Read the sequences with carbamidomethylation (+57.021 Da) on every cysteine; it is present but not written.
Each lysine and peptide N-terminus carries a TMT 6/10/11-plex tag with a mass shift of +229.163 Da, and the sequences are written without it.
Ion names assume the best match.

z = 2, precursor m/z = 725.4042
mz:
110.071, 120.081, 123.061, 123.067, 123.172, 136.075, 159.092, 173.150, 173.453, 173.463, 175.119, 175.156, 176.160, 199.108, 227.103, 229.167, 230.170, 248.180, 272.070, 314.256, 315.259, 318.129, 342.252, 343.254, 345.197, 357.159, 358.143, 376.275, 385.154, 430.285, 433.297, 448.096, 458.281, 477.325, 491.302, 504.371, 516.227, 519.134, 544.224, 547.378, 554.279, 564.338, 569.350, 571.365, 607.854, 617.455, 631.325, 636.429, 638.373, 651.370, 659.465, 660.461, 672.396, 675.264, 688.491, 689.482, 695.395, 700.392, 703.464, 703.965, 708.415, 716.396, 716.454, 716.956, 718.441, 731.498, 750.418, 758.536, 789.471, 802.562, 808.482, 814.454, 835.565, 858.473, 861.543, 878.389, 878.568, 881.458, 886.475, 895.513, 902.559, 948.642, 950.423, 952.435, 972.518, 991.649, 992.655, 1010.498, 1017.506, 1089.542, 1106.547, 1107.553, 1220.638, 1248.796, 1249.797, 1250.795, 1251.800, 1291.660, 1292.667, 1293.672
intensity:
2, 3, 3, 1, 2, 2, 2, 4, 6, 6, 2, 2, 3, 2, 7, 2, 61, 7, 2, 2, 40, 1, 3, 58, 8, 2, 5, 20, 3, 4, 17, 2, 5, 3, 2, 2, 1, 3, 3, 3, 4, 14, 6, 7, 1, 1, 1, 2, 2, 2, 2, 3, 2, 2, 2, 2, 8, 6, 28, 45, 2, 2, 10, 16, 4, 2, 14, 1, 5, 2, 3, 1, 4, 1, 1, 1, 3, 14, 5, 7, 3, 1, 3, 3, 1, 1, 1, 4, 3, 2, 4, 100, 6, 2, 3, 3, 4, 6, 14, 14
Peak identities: 376.275 y1+ +K | 433.297 y2+ +G | 564.338 y3+ +M | 750.418 y4+ +W | 881.458 y5+ +M | 1010.498 y6+ +E | 1107.553 y7+ +P | 554.279 y7++ | 343.254 b1+ +I | 569.350 b3+ +PE | 700.392 b4+ +M | 886.475 b5+ +W | 1017.506 b6+ +M | 1089.542 y7-H2O+ | 315.259 a1+ | 672.396 a4+ | 858.473 a5+ | 716.396 parent-H2O++ | 199.108 int(PE-CO) | 227.103 int(PE) | 318.129 int(MW) | 358.143 int(PEM) | 544.224 int(PEMW) | 675.264 int(PEMWM) | 159.092 immonium W | 230.170 whole tag
Candidate peptides: {"IPEMWMGK": "very high, 99%"}
Modified residues: only the fixed ones | Matched intensity: 55% | Cleavages seen: 7 of 7 | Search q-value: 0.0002

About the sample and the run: Organism: Homo sapiens. Sample details: material: sperm from semen; clinical group: normal. Cleaved with trypsin. Spectra were recorded on Orbitrap Fusion using HCD fragmentation.